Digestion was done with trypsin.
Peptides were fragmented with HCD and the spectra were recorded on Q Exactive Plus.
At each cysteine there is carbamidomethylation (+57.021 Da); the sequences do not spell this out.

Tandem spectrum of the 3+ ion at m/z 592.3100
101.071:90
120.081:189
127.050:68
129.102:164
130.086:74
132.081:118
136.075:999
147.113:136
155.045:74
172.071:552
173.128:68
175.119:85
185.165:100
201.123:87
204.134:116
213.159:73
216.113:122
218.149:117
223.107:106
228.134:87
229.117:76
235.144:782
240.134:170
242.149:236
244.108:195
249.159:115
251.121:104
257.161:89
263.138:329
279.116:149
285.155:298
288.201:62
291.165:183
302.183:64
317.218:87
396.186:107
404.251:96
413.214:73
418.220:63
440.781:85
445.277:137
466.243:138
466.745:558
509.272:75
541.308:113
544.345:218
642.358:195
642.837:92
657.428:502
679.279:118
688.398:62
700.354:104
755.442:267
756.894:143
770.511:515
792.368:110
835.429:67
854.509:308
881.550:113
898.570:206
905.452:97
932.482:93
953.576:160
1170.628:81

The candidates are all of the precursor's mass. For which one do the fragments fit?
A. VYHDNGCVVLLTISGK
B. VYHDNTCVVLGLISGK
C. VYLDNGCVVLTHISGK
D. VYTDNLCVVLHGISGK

Pick C, VYLDNGCVVLTHISGK.

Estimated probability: 0.99
Peaks accounted for: 136.075 [imm. Y], 235.144 [a2], 263.138 [b2], 854.509 [y8], 755.442 [y7], 642.358 [y6], 291.165 [y3], 129.102 [y1-18], 953.576 [y9], 756.894 [y14^2], 147.113 [y1], 204.134 [y2], 541.308 [y5], 700.354 [y13^2], 404.251 [y4], 642.837 [y12^2], 1170.628 [y11], 130.086 [y1-17]